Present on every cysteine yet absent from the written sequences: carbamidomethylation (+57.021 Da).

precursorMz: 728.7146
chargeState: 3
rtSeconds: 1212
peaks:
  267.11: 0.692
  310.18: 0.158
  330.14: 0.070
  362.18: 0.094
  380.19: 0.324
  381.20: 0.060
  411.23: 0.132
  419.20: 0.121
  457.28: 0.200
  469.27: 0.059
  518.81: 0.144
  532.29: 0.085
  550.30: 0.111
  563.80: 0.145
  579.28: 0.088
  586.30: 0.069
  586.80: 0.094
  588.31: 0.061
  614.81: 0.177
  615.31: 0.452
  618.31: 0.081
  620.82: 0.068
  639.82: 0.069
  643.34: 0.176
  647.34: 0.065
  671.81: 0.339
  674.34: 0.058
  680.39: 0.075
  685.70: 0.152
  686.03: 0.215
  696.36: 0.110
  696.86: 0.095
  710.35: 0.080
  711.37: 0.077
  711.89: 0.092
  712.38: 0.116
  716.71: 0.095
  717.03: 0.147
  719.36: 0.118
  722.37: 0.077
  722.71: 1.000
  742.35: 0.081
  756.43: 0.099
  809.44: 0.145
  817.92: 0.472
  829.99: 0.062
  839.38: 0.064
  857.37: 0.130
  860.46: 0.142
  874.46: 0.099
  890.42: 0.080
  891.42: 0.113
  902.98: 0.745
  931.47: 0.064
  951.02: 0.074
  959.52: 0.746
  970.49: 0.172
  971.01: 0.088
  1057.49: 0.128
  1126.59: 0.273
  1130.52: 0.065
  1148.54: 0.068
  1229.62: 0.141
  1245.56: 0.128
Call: EHLGLPDRDDVKEGVITYK
Chance of being right: 0.99
Next best: none in contention
Modified residues: none
Intensity explained: 53%
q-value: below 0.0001
Source protein: Phosphomethylpyrimidine synthase (thiC, Q1D4L3)
Observed mass: 2183.122 Da
Peak identities: y2 (310.18), y3 (411.23), y6 (680.39), y7 (809.44), y9++ (518.81), y12++ (711.89), y14++ (817.92), y15++ (874.46), y16++ (902.98), y17++ (959.52), y18+++ (685.70), b2 (267.11), b3 (380.19), b5 (550.30), b10 (1148.54), b3-H2O (362.18), b4-H2O (419.20), b5-H2O (532.29), b10-H2O (1130.52), parent-H2O+++ (722.71), y18+++ M+1 (686.03)
Likely co-fragmented peptide: TNNPCLLGEPGVGK (2+), giving b3 (330.14), y5 (457.28), y7 (643.34), y8 (756.43), y11 (1126.59)

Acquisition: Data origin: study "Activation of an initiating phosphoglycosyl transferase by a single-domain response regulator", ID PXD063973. Sample: Myxococcus xanthus DK 1622. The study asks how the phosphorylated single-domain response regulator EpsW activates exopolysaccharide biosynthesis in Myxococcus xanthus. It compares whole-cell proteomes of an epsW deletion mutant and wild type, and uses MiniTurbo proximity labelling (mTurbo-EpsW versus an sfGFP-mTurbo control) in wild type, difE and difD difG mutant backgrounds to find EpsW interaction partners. Conditions of this sample: strain: DK1622 background; material: cells. Proteolysis was carried out with trypsin. Run on Orbitrap Exploris 480, fragmented with HCD.